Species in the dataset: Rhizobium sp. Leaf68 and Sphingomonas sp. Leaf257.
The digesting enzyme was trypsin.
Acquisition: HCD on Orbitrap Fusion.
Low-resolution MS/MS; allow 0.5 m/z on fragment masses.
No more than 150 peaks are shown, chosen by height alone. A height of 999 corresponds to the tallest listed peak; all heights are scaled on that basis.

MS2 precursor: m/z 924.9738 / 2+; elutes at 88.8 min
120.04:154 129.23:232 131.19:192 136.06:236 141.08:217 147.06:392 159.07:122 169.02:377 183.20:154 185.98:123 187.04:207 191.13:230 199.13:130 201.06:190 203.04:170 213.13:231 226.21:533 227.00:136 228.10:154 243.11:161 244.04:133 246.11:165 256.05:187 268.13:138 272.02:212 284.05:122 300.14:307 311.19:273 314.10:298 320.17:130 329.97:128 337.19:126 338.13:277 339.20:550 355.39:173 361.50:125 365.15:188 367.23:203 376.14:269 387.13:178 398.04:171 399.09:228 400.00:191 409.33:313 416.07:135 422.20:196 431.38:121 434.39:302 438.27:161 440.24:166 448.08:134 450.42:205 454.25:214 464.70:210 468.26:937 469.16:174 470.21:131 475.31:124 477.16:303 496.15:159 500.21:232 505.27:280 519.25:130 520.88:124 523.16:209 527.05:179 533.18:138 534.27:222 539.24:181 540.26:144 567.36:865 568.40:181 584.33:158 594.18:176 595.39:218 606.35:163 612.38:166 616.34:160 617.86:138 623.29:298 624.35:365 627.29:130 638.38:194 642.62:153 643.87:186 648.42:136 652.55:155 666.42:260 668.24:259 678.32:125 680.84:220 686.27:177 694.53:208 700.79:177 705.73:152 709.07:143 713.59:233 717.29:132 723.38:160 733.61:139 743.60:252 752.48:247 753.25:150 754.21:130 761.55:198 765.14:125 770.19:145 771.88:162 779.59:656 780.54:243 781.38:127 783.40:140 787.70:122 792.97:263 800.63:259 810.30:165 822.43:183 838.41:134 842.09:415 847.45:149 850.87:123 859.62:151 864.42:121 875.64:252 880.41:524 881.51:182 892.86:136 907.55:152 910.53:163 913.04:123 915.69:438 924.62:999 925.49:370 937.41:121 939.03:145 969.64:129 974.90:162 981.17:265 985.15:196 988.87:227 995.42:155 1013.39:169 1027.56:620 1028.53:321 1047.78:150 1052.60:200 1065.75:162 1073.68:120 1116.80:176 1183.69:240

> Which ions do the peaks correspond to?
y(1) +K at 147.06; y(4) +SAE at 434.39; y(5) +A at 505.27; y(6) +Y at 668.24; y(7) +D at 783.40; y(8) +P at 880.41; y(9) +F at 1027.56; y(11) +GV at 1183.69; b(2) +PA at 169.02; b(3) +G at 226.21; b(4) +L at 339.20; b(5) +E at 468.26; b(6) +V at 567.36; b(7) +V at 666.42; b(8) +G at 723.38; b(9) +V at 822.43; b(10) +F at 969.64; b(7)-18 at 648.42; a(2) at 141.08; a(4) at 311.19; a(5) at 440.24; a(7) at 638.38; precursor-18^2 at 915.69; imm. F at 120.04; imm. Y at 136.06; b(5) M+1 at 469.16; b(6) M+1 at 568.40; y(8) M+1 at 881.51; y(9) M+1 at 1028.53

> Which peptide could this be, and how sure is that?
PAGLEVVGVFPDYASAEK
Match confidence: firm
Also possible: none close

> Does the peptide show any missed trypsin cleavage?
No, none.

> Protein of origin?
DUF4170 domain-containing protein (N4G62_05365, A0ABU5LNF2, Sphingomonas sanguinis), residues 23 to 40.

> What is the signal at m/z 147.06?
The ion y(1) gives the peak at m/z 147.06; it corresponds to the last residue (K), charge 1+.

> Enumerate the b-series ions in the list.
b2, b3, b4, b5, b6, b7, b8, b9 and b10.